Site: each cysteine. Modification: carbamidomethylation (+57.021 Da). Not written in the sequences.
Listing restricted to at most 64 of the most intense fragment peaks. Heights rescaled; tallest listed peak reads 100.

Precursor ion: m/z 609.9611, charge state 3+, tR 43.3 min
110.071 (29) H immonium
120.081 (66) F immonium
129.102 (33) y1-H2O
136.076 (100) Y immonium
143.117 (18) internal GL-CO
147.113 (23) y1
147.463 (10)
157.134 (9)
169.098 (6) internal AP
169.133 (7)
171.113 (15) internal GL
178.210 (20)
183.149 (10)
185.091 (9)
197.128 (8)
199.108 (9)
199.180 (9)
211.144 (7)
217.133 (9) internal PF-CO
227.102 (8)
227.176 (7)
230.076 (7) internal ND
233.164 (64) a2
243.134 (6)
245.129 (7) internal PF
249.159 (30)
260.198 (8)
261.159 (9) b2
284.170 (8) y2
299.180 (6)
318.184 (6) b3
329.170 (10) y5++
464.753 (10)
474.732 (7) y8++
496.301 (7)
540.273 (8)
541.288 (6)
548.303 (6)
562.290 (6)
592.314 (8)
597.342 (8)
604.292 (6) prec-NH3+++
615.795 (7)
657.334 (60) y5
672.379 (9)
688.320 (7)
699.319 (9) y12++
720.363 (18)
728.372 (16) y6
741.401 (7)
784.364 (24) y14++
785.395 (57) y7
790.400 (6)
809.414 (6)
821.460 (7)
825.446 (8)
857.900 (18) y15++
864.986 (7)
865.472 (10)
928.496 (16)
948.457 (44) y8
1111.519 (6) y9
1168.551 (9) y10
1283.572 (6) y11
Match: IFGLNDGYYGAPFEHK
Confidence in the match: 99%
Also possible: none close
Modifications: none
Formula: C87H118N20O24
Matched intensity: 67%
Bond coverage: 13 of 15
Stretches of unproven order: P12-E14

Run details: Synthetic tryptic peptide pools, 1 h LC gradient, Orbitrap Fusion Lumos, DDA with HCD, ion trap CID, ETD fragmentation methods. Recorded for this sample: run type: standard; material: synthetic tryptic peptide pool. The technique used to fragment the peptides was HCD. Material: synthetic peptides.